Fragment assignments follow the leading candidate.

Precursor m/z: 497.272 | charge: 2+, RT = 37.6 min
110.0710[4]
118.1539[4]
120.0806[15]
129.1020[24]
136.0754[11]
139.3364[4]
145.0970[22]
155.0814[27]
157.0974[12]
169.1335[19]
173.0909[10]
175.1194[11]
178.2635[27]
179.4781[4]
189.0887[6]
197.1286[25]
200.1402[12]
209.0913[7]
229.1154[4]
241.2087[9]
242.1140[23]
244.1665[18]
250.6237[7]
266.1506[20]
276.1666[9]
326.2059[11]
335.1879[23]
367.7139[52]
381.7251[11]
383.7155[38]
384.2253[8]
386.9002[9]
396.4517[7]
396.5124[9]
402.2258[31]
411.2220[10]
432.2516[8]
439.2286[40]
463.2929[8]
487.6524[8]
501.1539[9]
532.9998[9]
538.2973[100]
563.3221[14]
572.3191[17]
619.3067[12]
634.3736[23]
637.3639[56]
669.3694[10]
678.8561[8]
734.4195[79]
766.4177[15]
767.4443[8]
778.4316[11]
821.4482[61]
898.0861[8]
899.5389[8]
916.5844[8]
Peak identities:
136.0754  imm. Y
145.0970  a2
155.0814  b2-H2O
169.1335  PV-CO internal
173.0909  b2
175.1194  y1
197.1286  PV internal
242.1140  b3-H2O
276.1666  y2
367.7139  y6²⁺
402.2258  y7-H2O²⁺
411.2220  y7²⁺
439.2286  y3
538.2973  y4
637.3639  y5
734.4195  y6
821.4482  y7
Sequence: ATSPVVYTR - almost certain
Formula: C44H72N12O14
Protein match: Nuclear pore complex protein Nup153 (NUP153, P49790)
Organism: Homo sapiens
Order not fixed by the main ion series: A1-T2

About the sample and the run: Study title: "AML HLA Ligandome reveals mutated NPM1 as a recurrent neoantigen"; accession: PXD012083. Source organism: Homo sapiens. The sample: clinical group: acute myeloid leukemia; extract: HLA-bound peptides (immunoprecipitation). Enzyme: none (no digestion step). MS2 fragmentation method: HCD.